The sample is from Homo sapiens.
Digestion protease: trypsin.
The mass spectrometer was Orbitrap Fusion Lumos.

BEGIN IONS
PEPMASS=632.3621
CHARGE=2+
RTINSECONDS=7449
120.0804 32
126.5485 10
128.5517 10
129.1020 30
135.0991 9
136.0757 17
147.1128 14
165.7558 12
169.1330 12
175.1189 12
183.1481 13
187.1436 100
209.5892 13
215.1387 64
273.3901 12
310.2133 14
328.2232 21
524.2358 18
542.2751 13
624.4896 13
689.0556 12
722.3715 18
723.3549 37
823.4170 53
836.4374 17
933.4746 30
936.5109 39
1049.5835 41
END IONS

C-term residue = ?
Lysine, K.

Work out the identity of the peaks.
147.1128 y1
524.2358 y4
722.3715 y6
823.4170 y7
936.5109 y8
1049.5835 y9
215.1387 b2
328.2232 b3
129.1020 y1-18
310.2133 b3-18
187.1436 a2
120.0804 immonium F

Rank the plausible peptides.
TLLLTVVDFDK [secure]

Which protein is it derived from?
Synaptotagmin-17 (SYT17, Q9BSW7), residues 273 to 283.

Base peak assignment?
What appears at m/z 187.1436 is a2, namely the first 2 residues (TL), charge 1+, minus CO.

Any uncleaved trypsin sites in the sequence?
None present.